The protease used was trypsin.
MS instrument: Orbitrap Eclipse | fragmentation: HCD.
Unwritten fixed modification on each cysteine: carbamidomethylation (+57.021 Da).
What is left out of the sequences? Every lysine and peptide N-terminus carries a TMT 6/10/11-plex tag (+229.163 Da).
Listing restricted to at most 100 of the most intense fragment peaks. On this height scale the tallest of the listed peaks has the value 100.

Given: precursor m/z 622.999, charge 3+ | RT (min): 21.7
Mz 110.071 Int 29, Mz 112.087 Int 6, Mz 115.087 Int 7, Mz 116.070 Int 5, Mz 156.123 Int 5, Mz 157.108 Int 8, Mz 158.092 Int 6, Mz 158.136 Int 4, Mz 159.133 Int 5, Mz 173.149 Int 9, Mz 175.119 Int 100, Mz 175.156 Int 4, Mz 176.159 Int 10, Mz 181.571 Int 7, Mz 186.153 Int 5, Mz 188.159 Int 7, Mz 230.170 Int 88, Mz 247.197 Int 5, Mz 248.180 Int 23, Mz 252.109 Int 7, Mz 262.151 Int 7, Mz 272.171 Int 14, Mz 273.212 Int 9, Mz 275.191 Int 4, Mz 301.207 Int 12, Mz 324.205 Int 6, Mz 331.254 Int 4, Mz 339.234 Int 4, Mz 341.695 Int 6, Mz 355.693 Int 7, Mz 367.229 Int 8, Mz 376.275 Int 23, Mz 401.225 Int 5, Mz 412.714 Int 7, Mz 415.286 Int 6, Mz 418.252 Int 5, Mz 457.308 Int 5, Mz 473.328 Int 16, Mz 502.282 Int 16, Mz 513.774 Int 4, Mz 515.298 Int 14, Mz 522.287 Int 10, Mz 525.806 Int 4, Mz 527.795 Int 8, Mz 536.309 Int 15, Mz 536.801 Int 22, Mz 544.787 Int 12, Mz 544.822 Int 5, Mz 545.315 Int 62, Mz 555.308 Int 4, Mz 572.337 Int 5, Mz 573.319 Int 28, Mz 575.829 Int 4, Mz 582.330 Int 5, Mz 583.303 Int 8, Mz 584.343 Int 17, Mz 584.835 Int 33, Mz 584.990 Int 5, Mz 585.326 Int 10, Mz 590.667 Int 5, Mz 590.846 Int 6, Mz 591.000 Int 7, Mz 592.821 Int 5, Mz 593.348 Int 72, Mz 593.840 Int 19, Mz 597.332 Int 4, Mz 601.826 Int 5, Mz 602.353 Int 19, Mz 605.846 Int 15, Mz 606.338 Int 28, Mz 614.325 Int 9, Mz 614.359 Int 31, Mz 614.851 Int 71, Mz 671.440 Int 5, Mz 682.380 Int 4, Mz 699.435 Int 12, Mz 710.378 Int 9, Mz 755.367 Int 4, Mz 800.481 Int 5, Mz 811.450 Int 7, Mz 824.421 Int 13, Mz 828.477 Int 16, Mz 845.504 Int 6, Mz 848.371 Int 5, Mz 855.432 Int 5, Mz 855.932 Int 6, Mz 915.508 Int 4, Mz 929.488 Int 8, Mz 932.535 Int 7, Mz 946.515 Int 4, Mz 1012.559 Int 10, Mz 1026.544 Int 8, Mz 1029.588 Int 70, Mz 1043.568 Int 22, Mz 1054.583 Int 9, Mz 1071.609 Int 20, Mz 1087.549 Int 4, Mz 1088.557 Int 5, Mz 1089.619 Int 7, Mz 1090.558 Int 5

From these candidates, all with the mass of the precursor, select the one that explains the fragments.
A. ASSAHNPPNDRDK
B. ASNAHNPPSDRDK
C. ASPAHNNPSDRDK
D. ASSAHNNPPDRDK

B
Count the b and y ions that match: 4 for A, 12 for B, 4 for C and 4 for D.

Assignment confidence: 99%
Annotated peaks: 110.07 (immonium H) | 112.09 (immonium R-NH3) | 230.17 (whole tag) | 273.21 (a1+) | 301.21 (b1+) | 324.21 (y3++) | 355.69 (b5++) | 376.28 (y1+) | 412.71 (b6++) | 502.28 (b3+) | 513.77 (y7-NH3++) | 522.29 (y7++) | 555.31 (b4-H2O+) | 573.32 (b4+) | 682.38 (a5+) | 710.38 (b5+) | 824.42 (b6+) | 929.49 (y6-NH3+) | 946.52 (y6+) | 1026.54 (y7-NH3+) | 1043.57 (y7+) | 1087.55 (b9-H2O+) | 1088.56 (b9-H2O+ iso1)